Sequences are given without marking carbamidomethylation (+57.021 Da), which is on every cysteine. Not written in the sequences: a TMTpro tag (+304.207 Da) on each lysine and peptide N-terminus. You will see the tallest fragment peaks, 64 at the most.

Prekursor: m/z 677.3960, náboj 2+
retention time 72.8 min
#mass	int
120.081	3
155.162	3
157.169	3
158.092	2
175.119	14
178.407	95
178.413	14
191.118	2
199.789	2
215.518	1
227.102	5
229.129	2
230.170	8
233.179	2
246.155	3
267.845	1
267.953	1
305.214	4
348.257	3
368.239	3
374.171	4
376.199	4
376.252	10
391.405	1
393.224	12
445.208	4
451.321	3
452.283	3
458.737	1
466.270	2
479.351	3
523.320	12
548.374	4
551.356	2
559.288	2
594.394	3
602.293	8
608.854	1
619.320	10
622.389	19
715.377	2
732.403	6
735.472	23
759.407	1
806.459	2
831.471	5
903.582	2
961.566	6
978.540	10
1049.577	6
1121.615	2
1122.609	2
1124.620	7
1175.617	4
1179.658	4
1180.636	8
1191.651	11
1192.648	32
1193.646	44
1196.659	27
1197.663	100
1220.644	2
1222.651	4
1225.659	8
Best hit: AFVLPEFAR
Reliability: 99%
Modified residues: only the fixed ones
Calculated mass: 1352.7777 Da
Explained intensity: 28%
Bond coverage: 7 of 8
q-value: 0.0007
Neutral mass: 1352.777 Da
Fragment ions: imm F 120.081, y1-NH3 158.092, y1 175.119, y2-NH3 229.129, y2 246.155, whole tag 305.214, a1 348.257, int(PEF) 374.171, y3-NH3 376.199, b1 376.252, y3 393.224, int(PEFA) 445.208, b2 523.320, a3 594.394, y5-NH3 602.293, y5 619.320, b3 622.389, y6-NH3 715.377, y6 732.403, b4 735.472, y7 831.471, b6 961.566, y8 978.540

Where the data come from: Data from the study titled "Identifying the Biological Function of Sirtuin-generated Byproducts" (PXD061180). Sample: Homo sapiens. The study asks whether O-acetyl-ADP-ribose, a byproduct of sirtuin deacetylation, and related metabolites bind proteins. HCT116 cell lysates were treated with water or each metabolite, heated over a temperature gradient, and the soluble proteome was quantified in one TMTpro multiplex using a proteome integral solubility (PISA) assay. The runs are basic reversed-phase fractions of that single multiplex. Experimental condition: strain: HCT116; material: cell lysate; extract: soluble fraction after 48-58 °C heat gradient; multiplexed treatments: water control, O-acetyl-ADP-ribose, ADP-ribose, nicotinamide, NAD, AMP (1 mM each). The proteins underwent trypsin digestion. Spectra from Orbitrap Fusion Lumos, fragmentation method HCD.